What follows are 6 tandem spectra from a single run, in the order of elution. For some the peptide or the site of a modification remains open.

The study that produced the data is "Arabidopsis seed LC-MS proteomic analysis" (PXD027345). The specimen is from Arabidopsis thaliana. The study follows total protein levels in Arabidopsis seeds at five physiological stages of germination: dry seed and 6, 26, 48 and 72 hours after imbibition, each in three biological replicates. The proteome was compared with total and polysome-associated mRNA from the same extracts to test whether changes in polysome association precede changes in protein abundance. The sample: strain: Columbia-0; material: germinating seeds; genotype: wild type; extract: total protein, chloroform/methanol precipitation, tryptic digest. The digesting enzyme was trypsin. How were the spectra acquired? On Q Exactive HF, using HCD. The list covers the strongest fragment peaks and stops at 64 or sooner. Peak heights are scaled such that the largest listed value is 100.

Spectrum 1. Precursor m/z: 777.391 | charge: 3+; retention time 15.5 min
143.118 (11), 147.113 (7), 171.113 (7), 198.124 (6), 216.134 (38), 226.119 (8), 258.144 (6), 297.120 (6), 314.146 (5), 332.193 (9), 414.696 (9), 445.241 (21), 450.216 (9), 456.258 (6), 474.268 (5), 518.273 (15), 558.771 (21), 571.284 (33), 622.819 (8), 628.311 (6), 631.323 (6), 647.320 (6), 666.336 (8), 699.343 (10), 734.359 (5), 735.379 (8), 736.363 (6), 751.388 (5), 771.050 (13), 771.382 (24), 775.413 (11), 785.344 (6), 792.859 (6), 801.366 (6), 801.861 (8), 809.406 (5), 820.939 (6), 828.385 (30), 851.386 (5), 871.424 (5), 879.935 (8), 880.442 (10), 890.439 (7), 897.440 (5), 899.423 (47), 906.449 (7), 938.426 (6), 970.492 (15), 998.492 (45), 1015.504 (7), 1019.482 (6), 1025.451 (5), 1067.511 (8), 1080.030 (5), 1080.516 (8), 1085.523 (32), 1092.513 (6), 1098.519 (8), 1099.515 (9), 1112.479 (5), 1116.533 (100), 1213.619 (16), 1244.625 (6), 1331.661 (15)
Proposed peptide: RAVEN(+0.98)GAEAVSKPEDKEWGQK selected as M+1
Probability: 90%
Ions assigned:
143.118 11 int(AV-CO)
147.113 7 y1
171.113 7 int(AV)
198.124 6 int(SK-H2O)
216.134 38 int(SK)
226.119 8 ?
258.144 6 y2-NH3
297.120 6 ?
314.146 5 ?
332.193 9 y3
414.696 9 b8^2
445.241 21 ?
450.216 9 b9^2
456.258 6 b4
474.268 5 ?
518.273 15 y4
558.771 21 y9^2
571.284 33 b5
622.819 8 y10^2
628.311 6 b6
631.323 6 ?
647.320 6 y5
666.336 8 y11^2
699.343 10 b7
734.359 5 ?
735.379 8 ?
736.363 6 ?
751.388 5 y13^2
771.050 13 parent-H2O^3
771.382 24 parent-NH3^3
775.413 11 y6
785.344 6 int(PEDKEW)
792.859 6 ?
801.366 6 ?
801.861 8 ?
809.406 5 ?
820.939 6 ?
828.385 30 b8
851.386 5 ?
871.424 5 y16-NH3^2
879.935 8 y16^2
880.442 10 y16^2 13C
890.439 7 y7
897.440 5 b17-H2O^2
899.423 47 b9
906.449 7 b17^2
938.426 6 ?
970.492 15 a10
998.492 45 b10
1015.504 7 ?
1019.482 6 y8
1025.451 5 ?
1067.511 8 b11-H2O
1080.030 5 ?
1080.516 8 ?
1085.523 32 b11
1092.513 6 ?
1098.519 8 y9-H2O
1099.515 9 y9-NH3
1112.479 5 ?
1116.533 100 y9
1213.619 16 b12
1244.625 6 y10
1331.661 15 y11

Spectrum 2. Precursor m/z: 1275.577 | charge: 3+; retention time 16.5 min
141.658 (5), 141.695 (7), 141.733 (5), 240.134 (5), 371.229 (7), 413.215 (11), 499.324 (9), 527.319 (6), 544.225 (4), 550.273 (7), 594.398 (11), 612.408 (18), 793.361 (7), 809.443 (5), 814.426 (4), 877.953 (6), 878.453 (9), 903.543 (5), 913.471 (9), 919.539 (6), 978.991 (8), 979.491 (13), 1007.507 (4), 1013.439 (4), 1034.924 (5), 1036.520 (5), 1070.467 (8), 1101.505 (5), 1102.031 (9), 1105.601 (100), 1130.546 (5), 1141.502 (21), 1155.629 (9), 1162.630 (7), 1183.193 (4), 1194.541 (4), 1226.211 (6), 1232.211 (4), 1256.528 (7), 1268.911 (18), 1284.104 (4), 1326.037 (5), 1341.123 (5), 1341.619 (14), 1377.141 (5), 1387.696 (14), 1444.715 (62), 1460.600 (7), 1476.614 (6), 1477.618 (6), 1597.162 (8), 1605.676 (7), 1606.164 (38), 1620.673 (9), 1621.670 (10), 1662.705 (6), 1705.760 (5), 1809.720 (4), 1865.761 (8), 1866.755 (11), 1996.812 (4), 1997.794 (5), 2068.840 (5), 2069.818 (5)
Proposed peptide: IKEKLPGHHDQSGQ(+0.98)AQAMGGMGSGYDAGGYGGEHHEK selected as M+2
Probability: 40%
Other possibilities: IKEKLPGHHDQ(+0.98)SGQAQAMGGMGSGYDAGGYGGEHHEK selected as M+2 (confidence 35%); IKEKLPGHHDQSGQAQ(+0.98)AMGGMGSGYDAGGYGGEHHEK selected as M+2 (confidence 15%)
Ions assigned for the leading candidate:
141.658 5 ?
141.695 7 ?
141.733 5 ?
240.134 5 ?
371.229 7 b3
413.215 11 y3
499.324 9 b4
527.319 6 ?
544.225 4 ?
550.273 7 y4
594.398 11 b5-H2O
612.408 18 b5
793.361 7 y7
809.443 5 ?
814.426 4 b15^2
877.953 6 ?
878.453 9 b16^2
903.543 5 b8
913.471 9 ?
919.539 6 ?
978.991 8 ?
979.491 13 b18^2
1007.507 4 ?
1013.439 4 y9
1034.924 5 ?
1036.520 5 b20^2
1070.467 8 y10
1101.505 5 ?
1102.031 9 b21^2
1105.601 100 ?
1130.546 5 b22^2
1141.502 21 y11
1155.629 9 b10
1162.630 7 ?
1183.193 4 ?
1194.541 4 ?
1226.211 6 ?
1232.211 4 ?
1256.528 7 y12
1268.911 18 parent-H2O^3
1284.104 4 b25^2
1326.037 5 y27-NH3^2
1341.123 5 ?
1341.619 14 b26^2
1377.141 5 b27^2
1387.696 14 ?
1444.715 62 ?
1460.600 7 y29^2
1476.614 6 y14
1477.618 6 y14 13C
1597.162 8 y32-H2O^2
1605.676 7 ?
1606.164 38 y32^2
1620.673 9 y16
1621.670 10 y16 13C
1662.705 6 y33^2
1705.760 5 b34^2
1809.720 4 ?
1865.761 8 y19
1866.755 11 y19 13C
1996.812 4 y20
1997.794 5 ?
2068.840 5 ?
2069.818 5 ?

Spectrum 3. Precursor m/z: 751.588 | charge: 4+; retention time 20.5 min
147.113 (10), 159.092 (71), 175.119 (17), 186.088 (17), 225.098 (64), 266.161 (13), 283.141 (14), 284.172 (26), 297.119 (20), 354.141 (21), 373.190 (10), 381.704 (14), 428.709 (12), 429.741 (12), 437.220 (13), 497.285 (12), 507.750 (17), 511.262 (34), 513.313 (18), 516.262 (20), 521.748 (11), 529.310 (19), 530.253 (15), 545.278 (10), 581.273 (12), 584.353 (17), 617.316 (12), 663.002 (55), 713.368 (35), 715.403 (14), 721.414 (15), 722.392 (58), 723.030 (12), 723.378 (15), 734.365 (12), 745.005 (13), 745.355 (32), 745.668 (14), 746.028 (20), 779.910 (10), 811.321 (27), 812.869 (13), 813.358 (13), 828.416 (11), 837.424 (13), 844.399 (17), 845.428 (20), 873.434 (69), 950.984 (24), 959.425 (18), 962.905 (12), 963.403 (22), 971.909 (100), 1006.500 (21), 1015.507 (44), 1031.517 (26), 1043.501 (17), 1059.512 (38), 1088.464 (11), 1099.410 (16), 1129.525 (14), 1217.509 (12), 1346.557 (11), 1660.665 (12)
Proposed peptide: FQRGQQQWPGQGQEEEEDMSENVHK selected as M+2
Probability: 99%
Ions assigned:
147.113 10 y1
159.092 71 immonium W
175.119 17 ?
186.088 17 ?
225.098 64 ?
266.161 13 y2-H2O
283.141 14 int(PGQ)
284.172 26 y2
297.119 20 ?
354.141 21 ?
373.190 10 b6^2
381.704 14 ?
428.709 12 b7-NH3^2
429.741 12 ?
437.220 13 b7^2
497.285 12 y4
507.750 17 ?
511.262 34 ?
513.313 18 ?
516.262 20 ?
521.748 11 b8-NH3^2
529.310 19 ?
530.253 15 ?
545.278 10 ?
581.273 12 ?
584.353 17 ?
617.316 12 b5
663.002 55 ?
713.368 35 ?
715.403 14 ?
721.414 15 ?
722.392 58 ?
723.030 12 ?
723.378 15 ?
734.365 12 ?
745.005 13 ?
745.355 32 ?
745.668 14 ?
746.028 20 ?
779.910 10 ?
811.321 27 ?
812.869 13 ?
813.358 13 ?
828.416 11 ?
837.424 13 ?
844.399 17 y7
845.428 20 ?
873.434 69 b7
950.984 24 ?
959.425 18 y8
962.905 12 y17-H2O^2
963.403 22 y17-NH3^2
971.909 100 y17^2
1006.500 21 ?
1015.507 44 ?
1031.517 26 a8
1043.501 17 ?
1059.512 38 b8
1088.464 11 y9
1099.410 16 ?
1129.525 14 ?
1217.509 12 y10
1346.557 11 y11
1660.665 12 y14

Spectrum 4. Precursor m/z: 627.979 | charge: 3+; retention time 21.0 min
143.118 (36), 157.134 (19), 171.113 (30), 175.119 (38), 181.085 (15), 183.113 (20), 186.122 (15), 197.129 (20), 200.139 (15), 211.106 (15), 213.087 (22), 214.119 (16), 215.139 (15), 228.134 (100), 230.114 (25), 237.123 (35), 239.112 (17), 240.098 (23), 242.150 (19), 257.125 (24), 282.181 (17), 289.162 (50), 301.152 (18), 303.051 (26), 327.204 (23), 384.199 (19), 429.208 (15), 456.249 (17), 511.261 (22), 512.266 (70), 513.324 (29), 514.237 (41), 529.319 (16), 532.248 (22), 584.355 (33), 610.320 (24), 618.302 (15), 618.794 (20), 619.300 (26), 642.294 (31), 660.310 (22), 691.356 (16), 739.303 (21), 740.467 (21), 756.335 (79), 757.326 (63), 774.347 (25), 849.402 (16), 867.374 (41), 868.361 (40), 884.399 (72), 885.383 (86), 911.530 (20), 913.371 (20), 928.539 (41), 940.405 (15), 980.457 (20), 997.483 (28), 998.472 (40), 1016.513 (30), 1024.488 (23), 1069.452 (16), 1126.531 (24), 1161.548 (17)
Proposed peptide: INVETAQQLQN(-17.03)QQDNR
Probability: 60%
Other possibilities: INVETAQQLQ(-17.03)NQQDNR (confidence 15%)
Ions assigned for the leading candidate:
143.118 36 ?
157.134 19 ?
171.113 30 ?
175.119 38 y1
181.085 15 ?
183.113 20 ?
186.122 15 int(NV-CO)
197.129 20 ?
200.139 15 a2
211.106 15 b2-NH3
213.087 22 ?
214.119 16 int(NV)
215.139 15 ?
228.134 100 b2
230.114 25 ?
237.123 35 ?
239.112 17 ?
240.098 23 ?
242.150 19 int(QL)
257.125 24 int(QQ)
282.181 17 ?
289.162 50 y2
301.152 18 int(TAQ)
303.051 26 ?
327.204 23 b3
384.199 19 ?
429.208 15 int(TAQQ)
456.249 17 b4
511.261 22 ?
512.266 70 ?
513.324 29 ?
514.237 41 y4-H2O
529.319 16 ?
532.248 22 y4
584.355 33 ?
610.320 24 b6-H2O
618.302 15 ?
618.794 20 y10-H2O^2
619.300 26 y10-H2O^2 13C
642.294 31 y5-H2O
660.310 22 y5
691.356 16 ?
739.303 21 y6-H2O
740.467 21 ?
756.335 79 ?
757.326 63 y6
774.347 25 ?
849.402 16 ?
867.374 41 y7-H2O
868.361 40 y7-NH3
884.399 72 ?
885.383 86 y7
911.530 20 ?
913.371 20 ?
928.539 41 ?
940.405 15 ?
980.457 20 y8-H2O
997.483 28 ?
998.472 40 y8
1016.513 30 ?
1024.488 23 ?
1069.452 16 ?
1126.531 24 y9
1161.548 17 ?

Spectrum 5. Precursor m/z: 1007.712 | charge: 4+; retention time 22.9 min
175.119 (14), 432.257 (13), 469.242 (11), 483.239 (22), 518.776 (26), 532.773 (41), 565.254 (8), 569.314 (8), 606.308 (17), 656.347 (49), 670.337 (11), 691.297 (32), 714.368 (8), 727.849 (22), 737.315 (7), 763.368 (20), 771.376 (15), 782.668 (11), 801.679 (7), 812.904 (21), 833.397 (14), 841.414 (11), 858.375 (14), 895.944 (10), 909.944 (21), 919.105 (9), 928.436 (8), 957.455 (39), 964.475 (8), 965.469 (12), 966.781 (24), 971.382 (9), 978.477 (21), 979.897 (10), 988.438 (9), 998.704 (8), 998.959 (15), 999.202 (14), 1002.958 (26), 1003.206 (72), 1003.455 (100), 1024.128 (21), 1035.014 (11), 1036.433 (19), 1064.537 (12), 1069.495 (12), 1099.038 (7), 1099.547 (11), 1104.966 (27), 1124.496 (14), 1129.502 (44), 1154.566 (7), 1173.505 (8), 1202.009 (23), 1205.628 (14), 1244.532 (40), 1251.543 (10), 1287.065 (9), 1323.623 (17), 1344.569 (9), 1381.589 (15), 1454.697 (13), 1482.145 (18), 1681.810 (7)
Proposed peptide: KWRNENHVFQDAVGHHIQGC(+57.02)TMHDGDWDSHGSIR selected as M+1
Probability: 99%
Ions assigned:
175.119 14 y1
432.257 13 y4
469.242 11 ?
483.239 22 b7^2
518.776 26 ?
532.773 41 b8^2
565.254 8 y10^2
569.314 8 y5
606.308 17 b9^2
656.347 49 y6
670.337 11 b10^2
691.297 32 y12^2
714.368 8 b5
727.849 22 b11^2
737.315 7 ?
763.368 20 b12^2
771.376 15 y7
782.668 11 y20^3
801.679 7 y21^3
812.904 21 b13^2
833.397 14 ?
841.414 11 b14^2
858.375 14 y23^3
895.944 10 ?
909.944 21 b15^2
919.105 9 ?
928.436 8 b23^3
957.455 39 y8
964.475 8 ?
965.469 12 b7
966.781 24 b24^3
971.382 9 y17-NH3^2
978.477 21 b16^2
979.897 10 y17^2
988.438 9 ?
998.704 8 ?
998.959 15 ?
999.202 14 ?
1002.958 26 parent-H2O^4
1003.206 72 parent-NH3^4
1003.455 100 parent-NH3^4 13C
1024.128 21 b26^3
1035.014 11 b17^2
1036.433 19 y18^2
1064.537 12 b8
1069.495 12 ?
1099.038 7 b18^2
1099.547 11 b18^2 13C
1104.966 27 y19^2
1124.496 14 b28^3
1129.502 44 y10
1154.566 7 ?
1173.505 8 y20^2
1202.009 23 y21^2
1205.628 14 ?
1244.532 40 y11
1251.543 10 y22^2
1287.065 9 y23^2
1323.623 17 b22^2
1344.569 9 y24^2
1381.589 15 y12
1454.697 13 b11
1482.145 18 y26^2
1681.810 7 b14

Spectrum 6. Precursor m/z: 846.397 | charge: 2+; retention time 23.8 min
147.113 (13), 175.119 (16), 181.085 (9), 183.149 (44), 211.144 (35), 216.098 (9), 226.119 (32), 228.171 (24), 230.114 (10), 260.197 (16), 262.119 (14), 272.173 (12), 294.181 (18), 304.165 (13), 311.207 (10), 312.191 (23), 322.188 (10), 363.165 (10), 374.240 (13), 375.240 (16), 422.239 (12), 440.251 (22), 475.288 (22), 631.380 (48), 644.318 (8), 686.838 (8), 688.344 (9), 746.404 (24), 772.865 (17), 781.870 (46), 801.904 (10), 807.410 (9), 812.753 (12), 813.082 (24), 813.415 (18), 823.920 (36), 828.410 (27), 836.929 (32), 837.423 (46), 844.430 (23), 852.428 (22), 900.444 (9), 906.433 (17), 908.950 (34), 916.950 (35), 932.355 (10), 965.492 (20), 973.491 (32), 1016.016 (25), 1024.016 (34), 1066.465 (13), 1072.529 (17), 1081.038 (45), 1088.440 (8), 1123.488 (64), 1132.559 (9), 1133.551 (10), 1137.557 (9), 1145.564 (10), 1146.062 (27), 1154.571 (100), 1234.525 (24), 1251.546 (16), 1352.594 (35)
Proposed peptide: GAPLTQGC(+57.02)C(+57.02)N(+0.98)GVTNLK selected as M+1
Probability: 90%
Ions assigned:
147.113 13 y1
175.119 16 ?
181.085 9 ?
183.149 44 ?
211.144 35 ?
216.098 9 ?
226.119 32 b3
228.171 24 ?
230.114 10 ?
260.197 16 y2
262.119 14 ?
272.173 12 ?
294.181 18 int(PLT-H2O)
304.165 13 ?
311.207 10 ?
312.191 23 int(PLT)
322.188 10 ?
363.165 10 ?
374.240 13 y3
375.240 16 ?
422.239 12 b5-H2O
440.251 22 b5
475.288 22 y4
631.380 48 y6
644.318 8 ?
686.838 8 ?
688.344 9 ?
746.404 24 y7
772.865 17 y14-H2O^2
781.870 46 y14^2
801.904 10 ?
807.410 9 ?
812.753 12 ?
813.082 24 ?
813.415 18 ?
823.920 36 ?
828.410 27 ?
836.929 32 ?
837.423 46 ?
844.430 23 ?
852.428 22 ?
900.444 9 ?
906.433 17 y8
908.950 34 ?
916.950 35 ?
932.355 10 ?
965.492 20 ?
973.491 32 ?
1016.016 25 ?
1024.016 34 ?
1066.465 13 y9
1072.529 17 ?
1081.038 45 ?
1088.440 8 ?
1123.488 64 y10
1132.559 9 ?
1133.551 10 ?
1137.557 9 ?
1145.564 10 ?
1146.062 27 ?
1154.571 100 ?
1234.525 24 y11-NH3
1251.546 16 y11
1352.594 35 y12